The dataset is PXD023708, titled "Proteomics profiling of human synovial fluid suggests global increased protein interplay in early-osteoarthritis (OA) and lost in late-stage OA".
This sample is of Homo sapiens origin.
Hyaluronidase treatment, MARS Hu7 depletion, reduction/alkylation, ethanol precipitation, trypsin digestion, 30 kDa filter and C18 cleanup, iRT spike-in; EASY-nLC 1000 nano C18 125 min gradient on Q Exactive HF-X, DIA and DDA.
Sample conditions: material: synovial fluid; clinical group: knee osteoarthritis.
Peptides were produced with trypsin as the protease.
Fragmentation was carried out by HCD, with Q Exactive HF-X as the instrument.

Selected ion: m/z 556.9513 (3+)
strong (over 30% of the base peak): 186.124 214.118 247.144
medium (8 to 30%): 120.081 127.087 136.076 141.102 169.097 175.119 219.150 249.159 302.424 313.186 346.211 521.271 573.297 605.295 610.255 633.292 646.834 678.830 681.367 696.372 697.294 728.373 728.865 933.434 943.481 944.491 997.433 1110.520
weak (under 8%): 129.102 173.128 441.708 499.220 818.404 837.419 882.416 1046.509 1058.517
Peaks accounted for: 186.124 (a2+) | 214.118 (b2+) | 247.144 (int. VF) | 678.830 (y12++) | 120.081 (F immonium) | 219.150 (int. VF-CO) | 697.294 (y7+) | 605.295 (y11++) | 313.186 (b3+) | 997.433 (y9+) | 346.211 (int. VVF) | 1110.520 (y10+) | 633.292 (y7-CH4SO+) | 610.255 (y6+) | 933.434 (y9-CH4SO+) | 646.834 (y12-CH4SO++) | 175.119 (y1+) | 573.297 (y11-CH4SO++) | 499.220 (y9++) | 441.708 (y8++) | 818.404 (y8-CH4SO+) | 882.416 (y8+)
First choice: NVVFVIDK[Carbamidomethyl]SGSM[Oxidation]SGR
Confidence in the match: highly likely, 90%
Runners-up: nothing close
Mods: carbamidomethylation on K8 and oxidation on M12 | Theoretical neutral mass: 1667.8301 Da | Precursor mass error: +1.2 ppm | Share of listed intensity explained: 66% | Backbone bonds with an ion: 9 of 14 | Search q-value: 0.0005 | Protein: Inter-alpha-trypsin inhibitor heavy chain H4 (ITIH4, Q14624) | Species: Homo sapiens | Neutral mass: 1667.832 Da | Order not fixed by the main ion series: N1-V2, G10-G14